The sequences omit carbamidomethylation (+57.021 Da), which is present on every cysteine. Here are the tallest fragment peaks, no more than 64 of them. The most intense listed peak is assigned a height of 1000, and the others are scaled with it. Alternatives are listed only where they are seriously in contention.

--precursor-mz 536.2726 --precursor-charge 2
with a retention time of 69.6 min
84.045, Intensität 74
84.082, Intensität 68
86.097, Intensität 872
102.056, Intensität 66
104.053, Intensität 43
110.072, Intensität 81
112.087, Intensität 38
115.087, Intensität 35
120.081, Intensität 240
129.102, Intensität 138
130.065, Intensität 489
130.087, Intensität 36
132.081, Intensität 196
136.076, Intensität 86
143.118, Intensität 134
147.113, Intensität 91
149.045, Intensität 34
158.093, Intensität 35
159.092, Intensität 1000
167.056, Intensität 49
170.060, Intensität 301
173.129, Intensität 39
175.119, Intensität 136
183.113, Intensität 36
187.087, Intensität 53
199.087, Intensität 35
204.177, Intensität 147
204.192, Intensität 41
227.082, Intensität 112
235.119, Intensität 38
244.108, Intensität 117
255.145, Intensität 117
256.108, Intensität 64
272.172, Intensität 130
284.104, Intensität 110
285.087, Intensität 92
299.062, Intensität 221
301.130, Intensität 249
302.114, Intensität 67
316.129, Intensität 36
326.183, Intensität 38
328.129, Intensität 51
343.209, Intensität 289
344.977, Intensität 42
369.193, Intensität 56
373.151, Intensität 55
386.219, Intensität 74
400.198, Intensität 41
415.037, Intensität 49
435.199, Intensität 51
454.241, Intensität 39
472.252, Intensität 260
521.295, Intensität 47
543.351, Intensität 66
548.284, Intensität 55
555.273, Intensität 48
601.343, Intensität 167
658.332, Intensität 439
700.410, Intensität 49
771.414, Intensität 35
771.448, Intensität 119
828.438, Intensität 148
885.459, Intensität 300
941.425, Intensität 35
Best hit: WGGIWEAPR (99%)
Chemical formula: C51H70N14O12
Calculated mass: 1070.5298 Da
Error: +0.8 ppm
Bonds covered: 8 of 8
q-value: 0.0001
Measured neutral mass: 1070.531 Da
Order taken from the database: none
Fragment assignments: 159.092 -> imm. W | 86.097 -> imm. L/I | 658.332 -> y5 | 885.459 -> y8 | 343.209 -> y3 | 472.252 -> y4 | 301.130 -> b3 | 828.438 -> y7 | 175.119 -> y1 | 272.172 -> y2 | 255.145 -> y2-NH3 | 244.108 -> b2 | 84.045 -> imm. E-H2O | 102.056 -> imm. E | 454.241 -> y4-H2O | 326.183 -> y3-NH3 | 112.087 -> imm. R-NH3 | 316.129 -> internal WE | 158.093 -> y1-NH3 | 771.414 -> y6

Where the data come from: Proteolysis: trypsin. Data acquired on Q Exactive.